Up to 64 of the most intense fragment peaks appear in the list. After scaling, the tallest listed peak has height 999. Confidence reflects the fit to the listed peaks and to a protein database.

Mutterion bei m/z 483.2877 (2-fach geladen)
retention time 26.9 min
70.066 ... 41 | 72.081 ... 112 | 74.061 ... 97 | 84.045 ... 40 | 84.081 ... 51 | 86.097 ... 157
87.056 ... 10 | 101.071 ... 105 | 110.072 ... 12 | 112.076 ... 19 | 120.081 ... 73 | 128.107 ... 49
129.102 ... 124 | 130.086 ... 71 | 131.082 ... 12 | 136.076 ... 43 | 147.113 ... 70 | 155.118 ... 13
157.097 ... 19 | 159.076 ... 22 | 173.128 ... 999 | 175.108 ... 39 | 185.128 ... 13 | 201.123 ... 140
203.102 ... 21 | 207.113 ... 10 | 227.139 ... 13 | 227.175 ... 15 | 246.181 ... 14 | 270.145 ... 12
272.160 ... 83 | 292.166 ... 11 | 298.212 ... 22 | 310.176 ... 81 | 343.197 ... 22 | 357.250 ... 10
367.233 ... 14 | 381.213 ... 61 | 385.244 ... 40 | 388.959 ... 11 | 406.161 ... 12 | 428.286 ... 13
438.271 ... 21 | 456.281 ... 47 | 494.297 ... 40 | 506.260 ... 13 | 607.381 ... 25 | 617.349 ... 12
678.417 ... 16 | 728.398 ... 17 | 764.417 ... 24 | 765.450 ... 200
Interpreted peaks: y(1) +K = 147.113; y(2) +Y = 310.176; y(3) +A = 381.213; y(4) +L = 494.297; y(5) +L = 607.381; y(6) +A = 678.417; y(7) +S = 765.450; b(2) +TV = 201.123; y(1)-H2O = 129.102; y(1)-NH3 = 130.086; y(2)-H2O = 292.166; b(3)-H2O = 270.145; a(1) = 74.061; a(2) = 173.128; int(SA-CO) = 131.082; int(SA) = 159.076; int(AL) = 185.128; int(LL) = 227.175; int(SAL) = 272.160; int(ALL) = 298.212; int(SALL) = 385.244; immonium V = 72.081; immonium K-NH3 = 84.081; immonium L/I = 86.097; immonium Y = 136.076
Putative peptide: TVSALLAYK, 0.99
Modified residues: none
Explained intensity: 78%
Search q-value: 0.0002
Order not shown by the fragments: T1-V2

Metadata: Biological source: Roseburia intestinalis L1-82. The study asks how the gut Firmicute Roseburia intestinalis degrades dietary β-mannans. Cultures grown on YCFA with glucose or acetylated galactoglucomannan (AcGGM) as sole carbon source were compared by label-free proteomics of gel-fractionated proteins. Experimental condition: strain: L1-82; genome: PRJNA30005; medium: YCFA with 0.5% acetylated galactoglucomannan; time: mid-exponential phase. Enzymatic digestion was performed using trypsin. Tandem mass spectra were obtained on Q Exactive by means of HCD fragmentation.